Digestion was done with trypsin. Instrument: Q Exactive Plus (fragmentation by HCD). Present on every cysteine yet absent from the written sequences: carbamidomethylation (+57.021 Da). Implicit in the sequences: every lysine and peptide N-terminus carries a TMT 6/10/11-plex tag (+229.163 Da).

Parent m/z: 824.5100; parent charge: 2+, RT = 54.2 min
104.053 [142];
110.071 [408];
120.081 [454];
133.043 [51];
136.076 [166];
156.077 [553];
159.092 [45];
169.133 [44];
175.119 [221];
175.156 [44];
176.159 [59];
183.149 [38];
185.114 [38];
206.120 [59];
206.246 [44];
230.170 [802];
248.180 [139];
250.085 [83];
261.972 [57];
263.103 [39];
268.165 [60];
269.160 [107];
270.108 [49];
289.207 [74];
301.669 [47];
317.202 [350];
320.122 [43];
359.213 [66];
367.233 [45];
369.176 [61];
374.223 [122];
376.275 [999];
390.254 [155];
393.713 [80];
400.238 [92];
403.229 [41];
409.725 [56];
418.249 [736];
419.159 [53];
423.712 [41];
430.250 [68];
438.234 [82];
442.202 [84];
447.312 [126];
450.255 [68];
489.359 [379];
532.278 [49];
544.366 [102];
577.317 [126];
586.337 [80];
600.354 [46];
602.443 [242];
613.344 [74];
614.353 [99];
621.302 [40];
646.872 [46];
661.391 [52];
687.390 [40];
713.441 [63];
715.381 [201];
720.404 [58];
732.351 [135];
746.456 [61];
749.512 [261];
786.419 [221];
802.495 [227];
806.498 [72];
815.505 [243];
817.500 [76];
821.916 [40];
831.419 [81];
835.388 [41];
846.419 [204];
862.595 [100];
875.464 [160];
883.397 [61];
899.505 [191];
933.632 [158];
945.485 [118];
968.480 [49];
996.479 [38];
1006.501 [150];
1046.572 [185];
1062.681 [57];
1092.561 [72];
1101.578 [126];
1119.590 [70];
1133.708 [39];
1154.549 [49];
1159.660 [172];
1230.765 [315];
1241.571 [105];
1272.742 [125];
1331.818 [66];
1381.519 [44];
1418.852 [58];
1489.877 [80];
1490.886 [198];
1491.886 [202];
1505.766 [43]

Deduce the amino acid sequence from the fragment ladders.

Precursor at m/z 824.5100 and 2+, hence neutral mass 1647.005 Da.

In the y series, reading runs from the C-terminus and begins at water plus a proton (19.018):
y1 376.275: +357.257 = K(+229.16)
y2 489.359: +113.084 = L/I
y3 602.443: +113.084 = L/I
y4 749.512: +147.069 = F
y5 862.595: +113.083 = L/I
y6 933.632: +71.037 = A
y7 1062.681: +129.049 = E
y8 1133.708: +71.027 = A
y9 1230.765: +97.057 = P
y10 1331.818: +101.053 = T
Mass difference, last y ion to MH+: 316.19 = S with the terminal +229.16

From the N-terminus, the b series, with one proton (1.007) as its origin:
b1 317.202: +316.195 = S with the terminal +229.16
b2 418.249: +101.047 = T
b4 586.337: +168.088 = tentatively A + P, order unknown
b5 715.381: +129.044 = E
b6 786.419: +71.038 = A
b7 899.505: +113.086 = L/I
b8 1046.572: +147.067 = F
b9 1159.660: +113.088 = L/I
b10 1272.742: +113.082 = L/I
What is left from the last b ion to MH+ less water: 357.26 = K(+229.16)

Answer: the peptide is STPAEALFLIK, with calculated mass 1647.001 Da. Caveat: nothing in these steps tells L from I.

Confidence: 99%
Peak assignments: 376.275 y1 | 489.359 y2 | 602.443 y3 | 749.512 y4 | 862.595 y5 | 933.632 y6 | 1062.681 y7 | 1133.708 y8 | 1230.765 y9 | 1331.818 y10 | 317.202 b1 | 418.249 b2 | 586.337 b4 | 715.381 b5 | 786.419 b6 | 899.505 b7 | 1046.572 b8 | 1159.660 b9 | 1272.742 b10 | 400.238 b2-H2O | 289.207 a1 | 390.254 a2 | 687.390 a5 | 815.505 precursor-H2O^2+ | 369.176 internal-PAEA | 120.081 imm(F) | 230.170 whole tag